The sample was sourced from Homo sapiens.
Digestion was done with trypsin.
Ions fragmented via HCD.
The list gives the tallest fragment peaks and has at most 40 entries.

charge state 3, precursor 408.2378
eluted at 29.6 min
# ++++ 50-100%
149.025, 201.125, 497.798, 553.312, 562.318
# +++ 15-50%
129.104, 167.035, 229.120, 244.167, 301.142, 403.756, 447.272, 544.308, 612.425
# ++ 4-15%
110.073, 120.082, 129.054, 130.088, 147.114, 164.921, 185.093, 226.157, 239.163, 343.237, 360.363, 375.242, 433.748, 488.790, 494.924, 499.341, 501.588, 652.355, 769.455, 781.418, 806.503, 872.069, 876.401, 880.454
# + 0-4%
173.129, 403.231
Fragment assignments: immonium H = 110.07, y1-H2O = 129.10, y1-NH3 = 130.09, y1 = 147.11, a2 = 201.13, y2-H2O = 226.16, b2 = 229.12, y2 = 244.17, y3 = 343.24, y6^2+ = 375.24, y7^2+ = 403.76, y8^2+ = 447.27, y9-H2O^2+ = 488.79, y9^2+ = 497.80, y4 = 499.34, y10-H2O^2+ = 553.31, y10^2+ = 562.32, y5 = 612.43, y7 = 806.50
Suggested sequence: VETSGHIRVPK
How sure: near certain, 99%
Mods: none
Molecular formula: C53H91N17O16
Intensity explained: 70%
Bond coverage: 10 of 10
Protein match: Protein FAM217B (FAM217B, Q9NTX9)
Neutral mass: 1221.692 Da
Residues the ladder does not order: none